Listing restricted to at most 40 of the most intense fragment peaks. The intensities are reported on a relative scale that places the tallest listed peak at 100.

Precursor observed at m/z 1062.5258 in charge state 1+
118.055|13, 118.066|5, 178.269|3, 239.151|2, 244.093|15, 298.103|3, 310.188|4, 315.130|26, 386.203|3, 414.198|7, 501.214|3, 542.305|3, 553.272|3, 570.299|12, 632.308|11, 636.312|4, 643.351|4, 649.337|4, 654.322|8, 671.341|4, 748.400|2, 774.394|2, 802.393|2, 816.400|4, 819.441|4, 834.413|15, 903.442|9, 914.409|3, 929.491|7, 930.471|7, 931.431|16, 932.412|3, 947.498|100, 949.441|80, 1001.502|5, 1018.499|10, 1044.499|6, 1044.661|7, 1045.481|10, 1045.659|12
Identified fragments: 649.337: y5+, 748.400: y6+ +V, 819.441: y7+ +A, 947.498: y8+ +Q, 244.093: b2+ +DQ, 315.130: b3+ +A, 414.198: b4+ +V, 570.299: b5+ +R, 671.341: b6+ +T, 802.393: b7+ +M, 931.431: b8+ +E, 632.308: y5-NH3+, 929.491: y8-H2O+, 930.471: y8-NH3+, 553.272: b5-NH3+, 654.322: b6-NH3+, 914.409: b8-NH3+, 386.203: a4+, 542.305: a5+, 643.351: a6+, 774.394: a7+, 903.442: a8+
ID: DQAVRTMEI
How sure: almost certain
Molecular formula: C43H75N13O16S
Monoisotopic mass: 1061.5175 Da
Intensity explained: 57%
Cleavages seen: 8 of 8
Species: Homo sapiens

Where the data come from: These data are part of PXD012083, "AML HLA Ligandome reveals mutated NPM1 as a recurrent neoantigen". The sample was sourced from Homo sapiens. The sample: clinical group: acute myeloid leukemia; extract: HLA-bound peptides (immunoprecipitation). These are peptides measured without any protease digest. Fragmentation was done with HCD.